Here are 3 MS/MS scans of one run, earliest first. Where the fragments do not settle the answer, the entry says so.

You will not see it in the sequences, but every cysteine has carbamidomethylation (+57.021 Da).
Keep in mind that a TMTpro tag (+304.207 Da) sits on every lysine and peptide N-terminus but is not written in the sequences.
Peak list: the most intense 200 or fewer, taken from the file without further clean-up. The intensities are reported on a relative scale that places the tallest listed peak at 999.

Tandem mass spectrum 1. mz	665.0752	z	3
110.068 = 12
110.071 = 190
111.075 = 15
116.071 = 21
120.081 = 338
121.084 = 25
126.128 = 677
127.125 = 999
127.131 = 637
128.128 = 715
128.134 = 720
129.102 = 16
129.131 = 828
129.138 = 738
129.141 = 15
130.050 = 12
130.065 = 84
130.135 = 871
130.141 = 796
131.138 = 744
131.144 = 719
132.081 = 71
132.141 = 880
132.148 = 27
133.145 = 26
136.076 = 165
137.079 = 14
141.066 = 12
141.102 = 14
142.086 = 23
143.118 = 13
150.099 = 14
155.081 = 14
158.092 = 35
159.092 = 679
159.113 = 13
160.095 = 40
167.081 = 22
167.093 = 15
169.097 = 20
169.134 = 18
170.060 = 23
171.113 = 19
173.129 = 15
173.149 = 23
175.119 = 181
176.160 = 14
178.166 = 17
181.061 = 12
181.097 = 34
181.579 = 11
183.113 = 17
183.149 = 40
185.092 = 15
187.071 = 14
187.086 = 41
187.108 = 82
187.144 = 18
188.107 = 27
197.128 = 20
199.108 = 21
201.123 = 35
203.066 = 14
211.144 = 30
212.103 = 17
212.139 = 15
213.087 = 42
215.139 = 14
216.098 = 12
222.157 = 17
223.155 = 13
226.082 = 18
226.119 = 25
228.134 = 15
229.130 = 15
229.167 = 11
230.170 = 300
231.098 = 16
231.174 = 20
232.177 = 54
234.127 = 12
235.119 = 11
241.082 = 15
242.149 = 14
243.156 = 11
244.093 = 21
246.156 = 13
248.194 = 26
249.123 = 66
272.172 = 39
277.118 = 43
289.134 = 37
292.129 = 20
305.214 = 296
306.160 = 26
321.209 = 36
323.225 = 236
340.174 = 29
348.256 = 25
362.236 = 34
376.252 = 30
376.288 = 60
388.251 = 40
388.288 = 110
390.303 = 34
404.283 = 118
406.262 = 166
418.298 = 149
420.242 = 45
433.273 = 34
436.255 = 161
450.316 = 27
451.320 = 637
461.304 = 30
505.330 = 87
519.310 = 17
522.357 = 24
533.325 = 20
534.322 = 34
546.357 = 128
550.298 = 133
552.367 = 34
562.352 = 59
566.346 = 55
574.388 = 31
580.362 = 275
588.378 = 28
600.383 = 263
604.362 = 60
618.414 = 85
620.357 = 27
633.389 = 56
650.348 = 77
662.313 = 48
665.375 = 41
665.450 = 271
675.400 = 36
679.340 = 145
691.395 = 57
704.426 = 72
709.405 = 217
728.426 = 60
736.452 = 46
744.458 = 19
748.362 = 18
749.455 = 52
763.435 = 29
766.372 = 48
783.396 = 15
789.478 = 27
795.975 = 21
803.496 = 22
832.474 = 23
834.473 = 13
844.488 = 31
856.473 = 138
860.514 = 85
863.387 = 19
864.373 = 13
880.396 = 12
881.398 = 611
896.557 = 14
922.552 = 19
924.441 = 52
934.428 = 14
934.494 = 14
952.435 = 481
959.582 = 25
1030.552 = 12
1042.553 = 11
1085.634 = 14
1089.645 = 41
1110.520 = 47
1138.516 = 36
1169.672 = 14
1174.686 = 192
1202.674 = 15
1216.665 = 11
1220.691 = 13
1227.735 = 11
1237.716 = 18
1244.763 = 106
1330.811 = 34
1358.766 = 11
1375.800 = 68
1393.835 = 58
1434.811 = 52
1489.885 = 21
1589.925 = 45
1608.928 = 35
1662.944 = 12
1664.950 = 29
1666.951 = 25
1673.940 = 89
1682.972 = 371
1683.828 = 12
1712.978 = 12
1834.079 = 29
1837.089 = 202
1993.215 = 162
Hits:
  VTIMPKDIQLAR (moderate)
Explained peaks:
m/z 127.125: reporter ion
m/z 132.141: reporter ion
m/z 130.135: reporter ion
m/z 129.131: reporter ion
m/z 130.141: reporter ion
m/z 131.138: reporter ion
m/z 129.138: reporter ion
m/z 128.134: reporter ion
m/z 131.144: reporter ion
m/z 128.128: reporter ion
m/z 126.128: reporter ion
m/z 127.131: reporter ion
m/z 305.214: cleaved tag
m/z 600.383: y5
m/z 175.119: y1
m/z 1993.215: precursor
m/z 404.283: b1
m/z 1244.763: y8
m/z 505.330: b2
m/z 618.414: b3
m/z 1375.800: y9
m/z 376.288: a1
m/z 1393.835: b7
m/z 749.455: b4
m/z 1589.925: y11
m/z 158.092: y1-NH3
m/z 132.148: reporter ion
m/z 133.145: reporter ion
m/z 1489.885: b8-NH3
m/z 229.130: y2-NH3
m/z 129.141: reporter ion
m/z 246.156: y2
m/z 1227.735: y8-NH3
m/z 1358.766: y9-NH3
Probably co-isolated: MNESDAWFEEK, 3+, precursor 665.33. Ions: y1 451.320, b2 550.298, y2 580.362, b3 679.340, y3 709.405, b4 766.372, y4 856.473, b5 881.398, b6 952.435, y5 1042.553, b7 1138.516

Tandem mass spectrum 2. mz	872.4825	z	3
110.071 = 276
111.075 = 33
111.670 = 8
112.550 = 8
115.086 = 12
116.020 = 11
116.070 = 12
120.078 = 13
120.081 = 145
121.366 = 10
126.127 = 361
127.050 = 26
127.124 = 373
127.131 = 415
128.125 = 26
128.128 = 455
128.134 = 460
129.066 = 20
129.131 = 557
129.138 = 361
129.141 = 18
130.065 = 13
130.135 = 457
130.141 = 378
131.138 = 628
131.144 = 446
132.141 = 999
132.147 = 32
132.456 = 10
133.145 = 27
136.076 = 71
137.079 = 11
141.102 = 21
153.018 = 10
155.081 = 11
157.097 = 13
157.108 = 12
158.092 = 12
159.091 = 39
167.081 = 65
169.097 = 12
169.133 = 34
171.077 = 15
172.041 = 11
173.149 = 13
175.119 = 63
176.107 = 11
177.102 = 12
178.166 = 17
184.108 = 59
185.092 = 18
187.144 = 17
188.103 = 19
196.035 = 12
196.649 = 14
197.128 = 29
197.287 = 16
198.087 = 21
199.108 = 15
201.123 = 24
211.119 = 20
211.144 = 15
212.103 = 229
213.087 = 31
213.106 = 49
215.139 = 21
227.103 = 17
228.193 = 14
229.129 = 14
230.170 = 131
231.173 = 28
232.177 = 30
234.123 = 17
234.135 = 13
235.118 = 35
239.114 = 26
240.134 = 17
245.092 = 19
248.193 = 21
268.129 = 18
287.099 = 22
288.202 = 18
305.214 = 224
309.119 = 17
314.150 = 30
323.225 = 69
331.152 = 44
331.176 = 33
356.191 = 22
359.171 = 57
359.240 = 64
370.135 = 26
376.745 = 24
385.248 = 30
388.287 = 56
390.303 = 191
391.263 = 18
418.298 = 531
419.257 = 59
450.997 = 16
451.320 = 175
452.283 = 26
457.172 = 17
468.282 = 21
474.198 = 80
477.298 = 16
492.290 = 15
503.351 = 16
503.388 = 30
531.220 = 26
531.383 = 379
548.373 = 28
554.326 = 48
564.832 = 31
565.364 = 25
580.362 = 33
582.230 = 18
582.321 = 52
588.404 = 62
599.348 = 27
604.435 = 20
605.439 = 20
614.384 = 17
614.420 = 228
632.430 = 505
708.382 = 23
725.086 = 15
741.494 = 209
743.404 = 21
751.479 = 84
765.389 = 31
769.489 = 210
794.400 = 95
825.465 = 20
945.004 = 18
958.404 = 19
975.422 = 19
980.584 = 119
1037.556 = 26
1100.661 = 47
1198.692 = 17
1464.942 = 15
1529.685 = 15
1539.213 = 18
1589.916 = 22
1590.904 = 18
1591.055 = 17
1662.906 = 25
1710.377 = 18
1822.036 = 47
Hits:
  NYPDPVSIIDKYGADALR (moderate)
Explained peaks:
m/z 132.141: reporter ion
m/z 131.138: reporter ion
m/z 129.131: reporter ion
m/z 128.134: reporter ion
m/z 130.135: reporter ion
m/z 128.128: reporter ion
m/z 131.144: reporter ion
m/z 127.131: reporter ion
m/z 130.141: reporter ion
m/z 127.124: reporter ion
m/z 126.127: reporter ion
m/z 129.138: reporter ion
m/z 305.214: cleaved tag
m/z 794.400: b4
m/z 136.076: immonium Y
m/z 359.240: y3
m/z 175.119: y1
m/z 419.257: b1
m/z 582.321: b2
m/z 554.326: a2
m/z 1822.036: y14
m/z 132.147: reporter ion
m/z 765.389: y7
m/z 133.145: reporter ion
m/z 599.348: y8++
m/z 128.125: reporter ion
m/z 391.263: a1
m/z 129.141: reporter ion
m/z 288.202: y2
m/z 157.108: y1-H2O
m/z 158.092: y1-NH3
m/z 137.079: immonium Y isotope

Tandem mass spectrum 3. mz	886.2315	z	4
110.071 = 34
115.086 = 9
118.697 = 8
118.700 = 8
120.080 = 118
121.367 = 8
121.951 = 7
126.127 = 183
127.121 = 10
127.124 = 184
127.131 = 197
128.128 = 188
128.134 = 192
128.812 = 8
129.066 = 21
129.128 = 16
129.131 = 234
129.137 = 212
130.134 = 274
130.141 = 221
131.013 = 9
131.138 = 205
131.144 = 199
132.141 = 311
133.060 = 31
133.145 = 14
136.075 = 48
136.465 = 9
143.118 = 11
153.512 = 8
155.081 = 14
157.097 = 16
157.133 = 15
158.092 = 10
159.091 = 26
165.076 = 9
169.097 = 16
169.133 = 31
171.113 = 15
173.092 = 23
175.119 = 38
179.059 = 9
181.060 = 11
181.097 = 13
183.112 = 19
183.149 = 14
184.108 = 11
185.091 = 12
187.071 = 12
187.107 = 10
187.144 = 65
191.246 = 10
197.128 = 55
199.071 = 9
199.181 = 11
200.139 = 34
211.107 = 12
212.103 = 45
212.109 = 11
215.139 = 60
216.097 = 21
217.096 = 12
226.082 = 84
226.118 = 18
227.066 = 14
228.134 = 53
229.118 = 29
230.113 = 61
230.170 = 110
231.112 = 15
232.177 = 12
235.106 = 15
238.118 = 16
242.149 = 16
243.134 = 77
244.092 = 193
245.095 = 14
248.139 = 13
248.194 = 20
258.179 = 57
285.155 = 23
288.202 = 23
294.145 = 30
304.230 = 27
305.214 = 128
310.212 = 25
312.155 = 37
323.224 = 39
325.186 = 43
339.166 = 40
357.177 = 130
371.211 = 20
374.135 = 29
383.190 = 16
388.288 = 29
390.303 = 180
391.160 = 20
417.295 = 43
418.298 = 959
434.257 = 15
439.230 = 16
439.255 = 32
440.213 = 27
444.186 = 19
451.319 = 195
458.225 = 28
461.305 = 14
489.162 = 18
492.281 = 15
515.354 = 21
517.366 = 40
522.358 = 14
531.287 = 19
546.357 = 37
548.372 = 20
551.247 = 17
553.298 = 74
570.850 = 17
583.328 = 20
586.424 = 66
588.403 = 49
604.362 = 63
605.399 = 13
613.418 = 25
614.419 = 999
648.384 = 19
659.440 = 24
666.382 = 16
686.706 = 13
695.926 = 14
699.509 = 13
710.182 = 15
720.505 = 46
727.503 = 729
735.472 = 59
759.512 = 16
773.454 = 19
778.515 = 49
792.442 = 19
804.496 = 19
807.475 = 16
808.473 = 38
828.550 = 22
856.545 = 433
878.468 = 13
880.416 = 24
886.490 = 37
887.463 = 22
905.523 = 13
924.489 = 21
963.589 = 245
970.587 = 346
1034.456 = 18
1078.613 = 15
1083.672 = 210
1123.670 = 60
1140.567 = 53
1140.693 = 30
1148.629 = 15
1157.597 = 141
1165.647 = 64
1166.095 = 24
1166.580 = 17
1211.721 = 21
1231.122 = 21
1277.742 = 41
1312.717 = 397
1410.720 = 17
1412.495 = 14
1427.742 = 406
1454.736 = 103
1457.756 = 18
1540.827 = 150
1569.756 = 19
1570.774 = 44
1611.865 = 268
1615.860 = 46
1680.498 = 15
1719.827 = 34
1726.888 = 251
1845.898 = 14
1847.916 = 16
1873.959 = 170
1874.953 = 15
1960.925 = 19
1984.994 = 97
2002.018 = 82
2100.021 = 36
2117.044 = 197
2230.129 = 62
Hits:
  IPVIENLGATLDQFDAIDFSDNEIRK (very high)
Calculated monoisotopic mass: 3540.8961 Da
Explained peaks:
m/z 614.419: b3
m/z 418.298: b1
m/z 727.503: b4
m/z 856.545: b5
m/z 1427.742: y9
m/z 1312.717: y8
m/z 970.587: b6
m/z 132.141: reporter ion
m/z 130.134: reporter ion
m/z 1611.865: y11
m/z 1726.888: y12
m/z 963.589: y5
m/z 129.131: reporter ion
m/z 130.141: reporter ion
m/z 129.137: reporter ion
m/z 1083.672: b7
m/z 131.138: reporter ion
m/z 131.144: reporter ion
m/z 2117.044: y15
m/z 127.131: reporter ion
m/z 451.319: y1
m/z 244.092: EN internal
m/z 128.134: reporter ion
m/z 128.128: reporter ion
m/z 127.124: reporter ion
m/z 126.127: reporter ion
m/z 390.303: a1
m/z 1873.959: y13
m/z 1540.827: y10
m/z 357.177: IEN internal
m/z 305.214: cleaved tag
m/z 120.080: immonium F
m/z 1984.994: y14-NH3
m/z 226.082: EN-H2O internal
m/z 2002.018: y14
m/z 243.134: IE internal
m/z 553.298: PVIEN internal
m/z 586.424: a3
m/z 187.144: TL-CO internal
m/z 1165.647: y7
m/z 2230.129: y16
m/z 230.113: GAT internal
m/z 215.139: TL internal
m/z 1123.670: b8-NH3
m/z 197.128: PV internal
m/z 228.134: NL internal
m/z 720.505: y3
m/z 212.103: GAT-H2O internal
m/z 339.166: IEN-H2O internal
m/z 2100.021: y15-NH3
m/z 200.139: NL-CO internal
m/z 439.255: PVIE internal
m/z 169.133: PV-CO internal
m/z 1140.693: b8
m/z 229.118: LD internal
m/z 458.225: TLDQ internal
m/z 310.212: PVI internal
m/z 1166.095: y17++
m/z 173.092: AT internal
m/z 285.155: NLG internal
m/z 828.550: a5
m/z 129.066: GA internal
m/z 216.097: EN-CO internal
m/z 1211.721: b9
m/z 515.354: b2
m/z 391.160: DQF internal
m/z 583.328: y7++
m/z 1410.720: y9-NH3
m/z 666.382: PVIENL internal
m/z 129.128: reporter ion
m/z 242.149: LGA internal
m/z 1874.953: y13 isotope
m/z 1148.629: y7-NH3
m/z 171.113: LG internal
m/z 1078.613: y6
m/z 235.106: FS internal
m/z 133.145: reporter ion
m/z 155.081: AT-H2O internal
m/z 245.095: EN internal isotope
m/z 699.509: a4
m/z 187.071: DA internal
m/z 217.096: FS-H2O internal
m/z 143.118: LG-CO internal
m/z 127.121: reporter ion

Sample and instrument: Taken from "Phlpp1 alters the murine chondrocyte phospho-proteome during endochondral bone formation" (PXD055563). The sample was prepared from Mus musculus. Protein digestion was performed with trypsin. Instrument used: Orbitrap Fusion Lumos.